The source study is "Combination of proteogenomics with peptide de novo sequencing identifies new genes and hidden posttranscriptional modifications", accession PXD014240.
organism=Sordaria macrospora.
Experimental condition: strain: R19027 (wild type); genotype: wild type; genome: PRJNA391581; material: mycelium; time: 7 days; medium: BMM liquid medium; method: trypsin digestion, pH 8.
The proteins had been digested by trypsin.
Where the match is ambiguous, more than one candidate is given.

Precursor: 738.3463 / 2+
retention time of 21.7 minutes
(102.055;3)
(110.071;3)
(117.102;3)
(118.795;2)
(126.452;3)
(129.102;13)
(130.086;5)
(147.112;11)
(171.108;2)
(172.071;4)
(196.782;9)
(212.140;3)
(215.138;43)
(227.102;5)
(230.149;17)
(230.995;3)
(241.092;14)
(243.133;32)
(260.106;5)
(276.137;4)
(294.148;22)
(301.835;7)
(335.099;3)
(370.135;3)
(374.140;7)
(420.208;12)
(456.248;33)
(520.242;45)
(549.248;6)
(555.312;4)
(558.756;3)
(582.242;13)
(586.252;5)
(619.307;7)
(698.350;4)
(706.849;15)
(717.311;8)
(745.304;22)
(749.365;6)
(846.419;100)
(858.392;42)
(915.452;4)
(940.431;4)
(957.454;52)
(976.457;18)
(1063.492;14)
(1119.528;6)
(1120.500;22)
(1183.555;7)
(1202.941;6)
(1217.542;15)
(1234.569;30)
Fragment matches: 147.112 -> y1, 420.208 -> y4, 549.248 -> y5, 749.365 -> y7, 846.419 -> y8, 243.133 -> b2, 129.102 -> y1-H2O, 130.086 -> y1-NH3, 957.454 -> y9-H2O, 215.138 -> a2, 102.055 -> immonium E
Best hit: LENGSEPSLEDSAK (0.99)
Calculated mass: 1474.6787 Da
Mass error: -0.5 ppm
Bonds covered: 6 of 13
Protein's organism: Sordaria macrospora
Order not fixed by the main ion series: L1-E2, N3-E6, S8-L9, D11-A13
Apparently also in the isolation window: VC(cam)ANHYIVPEM(ox)K, charge 2, m/z 738.85; its peaks: 260.106 -> b2, 294.148 -> y2, 520.242 -> y4, 582.242 -> b5, 619.307 -> y5, 745.304 -> b6, 858.392 -> b7, 1183.555 -> b10